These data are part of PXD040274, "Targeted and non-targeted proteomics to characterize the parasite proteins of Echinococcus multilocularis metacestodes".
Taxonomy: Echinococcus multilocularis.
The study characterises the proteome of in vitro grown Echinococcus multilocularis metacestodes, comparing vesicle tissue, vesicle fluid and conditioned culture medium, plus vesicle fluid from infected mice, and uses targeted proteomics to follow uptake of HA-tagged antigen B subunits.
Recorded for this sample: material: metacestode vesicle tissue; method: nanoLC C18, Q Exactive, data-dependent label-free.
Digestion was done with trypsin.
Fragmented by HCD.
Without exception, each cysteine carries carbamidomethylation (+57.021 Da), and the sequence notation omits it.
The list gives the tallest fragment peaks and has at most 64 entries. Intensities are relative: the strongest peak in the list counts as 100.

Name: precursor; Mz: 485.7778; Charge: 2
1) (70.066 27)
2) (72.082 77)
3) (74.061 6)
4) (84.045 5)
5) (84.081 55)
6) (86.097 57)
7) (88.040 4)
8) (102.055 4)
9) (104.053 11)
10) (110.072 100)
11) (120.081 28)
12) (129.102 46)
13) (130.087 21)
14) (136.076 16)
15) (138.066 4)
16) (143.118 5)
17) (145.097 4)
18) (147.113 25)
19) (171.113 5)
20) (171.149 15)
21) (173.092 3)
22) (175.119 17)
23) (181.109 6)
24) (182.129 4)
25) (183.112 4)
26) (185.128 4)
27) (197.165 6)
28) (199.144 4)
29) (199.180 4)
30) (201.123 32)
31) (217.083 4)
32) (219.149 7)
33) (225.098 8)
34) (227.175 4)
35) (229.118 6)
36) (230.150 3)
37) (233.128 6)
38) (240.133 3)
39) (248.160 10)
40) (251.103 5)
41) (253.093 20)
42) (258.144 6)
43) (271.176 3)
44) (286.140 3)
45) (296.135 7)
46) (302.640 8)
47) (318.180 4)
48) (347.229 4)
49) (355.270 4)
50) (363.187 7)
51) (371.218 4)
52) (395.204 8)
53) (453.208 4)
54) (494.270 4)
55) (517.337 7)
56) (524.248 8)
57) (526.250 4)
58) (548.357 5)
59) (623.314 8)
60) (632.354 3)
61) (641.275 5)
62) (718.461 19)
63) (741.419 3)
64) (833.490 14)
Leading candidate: HDGIFLIR
Posterior probability: 98%
Lower-ranked matches: n/a
Formula: C45H71N13O11; Precursor error: +1.5 ppm; Intensity explained: 35%; Order not shown by the fragments: G3-I4, F5-I7
Explained peaks:
mz,ion
86.097,Imm-L/I
88.040,Imm-D
110.072,Imm-H
120.081,Imm-F
175.119,y1
225.098,a2
253.093,b2
271.176,y2-NH3
286.140,DGI internal
318.180,GIF internal
548.357,y4
718.461,y6
833.490,y7